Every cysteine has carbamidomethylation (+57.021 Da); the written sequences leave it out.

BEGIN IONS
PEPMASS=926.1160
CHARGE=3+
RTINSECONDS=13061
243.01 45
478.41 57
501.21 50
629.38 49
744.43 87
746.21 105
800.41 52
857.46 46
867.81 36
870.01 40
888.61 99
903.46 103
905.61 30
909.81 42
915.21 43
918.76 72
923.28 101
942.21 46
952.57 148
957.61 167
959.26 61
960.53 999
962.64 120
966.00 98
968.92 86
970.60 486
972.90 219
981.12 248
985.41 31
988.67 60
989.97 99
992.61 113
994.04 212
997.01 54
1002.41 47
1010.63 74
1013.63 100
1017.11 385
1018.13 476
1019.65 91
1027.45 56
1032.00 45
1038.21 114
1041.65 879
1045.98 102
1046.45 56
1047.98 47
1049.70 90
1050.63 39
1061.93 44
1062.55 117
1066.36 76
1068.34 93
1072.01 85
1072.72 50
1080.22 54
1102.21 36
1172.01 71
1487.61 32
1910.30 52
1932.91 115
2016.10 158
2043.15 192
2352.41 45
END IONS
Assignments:
629.38	y5
970.60	y8 +LLD
1041.65	y9 +A
800.41	y14(2+)
915.21	y16(2+) +DD
1045.98	y19(2+) +GFG
1102.21	y20(2+) +I
243.01	b2 +LE
960.53	b18(2+)
2352.41	b22
952.57	y8-H2O
744.43	b7 or y6
1017.11	y18(2+) or b19(2+)
Assignment: LEYAPIGFGDDLPYAIALLDFGDYK
Probability correct: 90%
Protein: DUF35 (dnm_055570, A0A975GPZ0) | Residues: 80-104 | Taxon: Desulfonema magnum

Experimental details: Material from Desulfonema magnum str. Montpellier was analysed. Conditions of this sample: material: cells; medium: fumarate; extract: whole-cell lysate, in-solution tryptic digest (shotgun). The enzyme used for digestion was trypsin. MS instrument: Bruker Daltonics amaZon series. Fragment masses are of low resolution, good to about 0.5 m/z.